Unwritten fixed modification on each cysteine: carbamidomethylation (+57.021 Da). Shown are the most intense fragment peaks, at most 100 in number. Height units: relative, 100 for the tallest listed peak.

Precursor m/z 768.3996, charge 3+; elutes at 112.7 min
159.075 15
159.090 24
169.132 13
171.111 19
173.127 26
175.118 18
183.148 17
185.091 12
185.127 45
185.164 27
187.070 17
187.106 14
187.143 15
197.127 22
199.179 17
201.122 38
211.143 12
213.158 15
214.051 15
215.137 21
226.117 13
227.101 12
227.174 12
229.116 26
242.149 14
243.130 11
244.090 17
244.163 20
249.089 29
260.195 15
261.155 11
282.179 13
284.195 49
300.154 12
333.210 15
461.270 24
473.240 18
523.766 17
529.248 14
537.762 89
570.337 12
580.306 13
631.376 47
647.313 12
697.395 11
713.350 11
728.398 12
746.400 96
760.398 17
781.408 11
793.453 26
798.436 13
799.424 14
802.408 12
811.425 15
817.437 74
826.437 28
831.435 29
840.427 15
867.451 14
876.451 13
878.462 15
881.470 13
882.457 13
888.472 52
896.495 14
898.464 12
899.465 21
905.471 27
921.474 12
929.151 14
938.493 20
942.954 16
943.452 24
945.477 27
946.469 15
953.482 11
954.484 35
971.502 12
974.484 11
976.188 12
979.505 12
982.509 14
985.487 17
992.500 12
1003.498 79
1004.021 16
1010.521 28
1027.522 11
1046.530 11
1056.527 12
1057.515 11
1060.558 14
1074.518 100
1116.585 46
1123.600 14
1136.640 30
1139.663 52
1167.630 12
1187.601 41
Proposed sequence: TM(ox)IERLANEILDAAN(deam)GLGASVK
Est. probability: 50%
Alternatives: TM(ox)IERLANELLDAAN(deam)GLGASVK [50%]
Leucine and isoleucine cannot be told apart here.
Marked peaks (best match): 159.08 -> AS internal; 171.11 -> GL internal; 185.09 -> b2-CH4SO; 185.13 -> LA internal; 187.07 -> DA internal; 187.11 -> SV internal; 199.18 -> IL-CO internal; 201.12 -> LD-CO internal; 227.17 -> IL internal; 229.12 -> LD internal; 242.15 -> LGA internal; 244.09 -> NE internal; 249.09 -> b2; 300.15 -> LDA internal; 333.21 -> y3; 461.27 -> y5; 473.24 -> b8++; 529.25 -> b9-NH3++; 537.76 -> b9++; 631.38 -> y7; 647.31 -> b5; 746.40 -> y8; 760.40 -> b6; 799.42 -> y9-H2O; 817.44 -> y9; 831.44 -> b7; 888.47 -> y10; 945.48 -> b8; 971.50 -> y19++; 985.49 -> y11-H2O; 1003.50 -> y11; 1010.52 -> b9-CH4SO; 1046.53 -> a9; 1074.52 -> b9; 1116.59 -> y12; 1123.60 -> b10-CH4SO; 1187.60 -> b10

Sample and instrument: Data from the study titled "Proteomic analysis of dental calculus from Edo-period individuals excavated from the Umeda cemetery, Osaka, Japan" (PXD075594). The sample: organism: Homo sapiens; material: dental calculus (archaeological). The protein sample was treated with trypsin for digestion. Acquired on Q Exactive Plus with HCD.